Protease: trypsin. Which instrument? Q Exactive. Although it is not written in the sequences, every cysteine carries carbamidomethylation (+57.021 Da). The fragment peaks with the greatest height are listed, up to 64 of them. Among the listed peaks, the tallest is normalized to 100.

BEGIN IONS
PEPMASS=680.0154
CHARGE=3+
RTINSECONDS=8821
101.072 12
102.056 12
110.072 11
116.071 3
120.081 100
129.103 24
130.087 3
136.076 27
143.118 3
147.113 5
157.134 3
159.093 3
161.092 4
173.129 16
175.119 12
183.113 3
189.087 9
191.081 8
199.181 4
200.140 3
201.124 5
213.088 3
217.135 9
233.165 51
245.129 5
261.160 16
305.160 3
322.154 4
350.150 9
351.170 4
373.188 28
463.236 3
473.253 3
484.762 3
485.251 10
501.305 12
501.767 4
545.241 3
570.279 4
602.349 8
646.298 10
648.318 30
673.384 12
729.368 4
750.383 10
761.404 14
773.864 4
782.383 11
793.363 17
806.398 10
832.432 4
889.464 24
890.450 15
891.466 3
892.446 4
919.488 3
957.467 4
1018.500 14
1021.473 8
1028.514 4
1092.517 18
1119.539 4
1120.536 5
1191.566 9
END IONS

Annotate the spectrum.
175.119: y1 +R, 485.251: y3 +YF, 648.318: y4 +Y, 761.404: y5 +I, 832.432: y6 +A, 889.464: y7 +G, 1018.500: y8 +E, 1119.539: y9 +T, 189.087: b2 +TS, 806.398: b7, 919.488: b8 +L, 305.160: y2-NH3, 729.368: y12-H2O²⁺, 501.767: b9-H2O²⁺, 161.092: a2, 102.056: imm. E, 120.081: imm. F, 136.076: imm. Y, 1120.536: y9+i

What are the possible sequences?
#1 TSFKVENLTEGAIYYFR, 99%

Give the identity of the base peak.
m/z 120.081 is due to imm. F, that is, the immonium ion of phenylalanine.

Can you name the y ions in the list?
y1, y3, y4, y5, y6, y7, y8 and y9.

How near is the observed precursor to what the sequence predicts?
With a calculated m/z of 680.0142, the error comes to +1.8 ppm.

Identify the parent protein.
Titin (TTN, Q8WZ42, Homo sapiens), residues 25099 to 25115.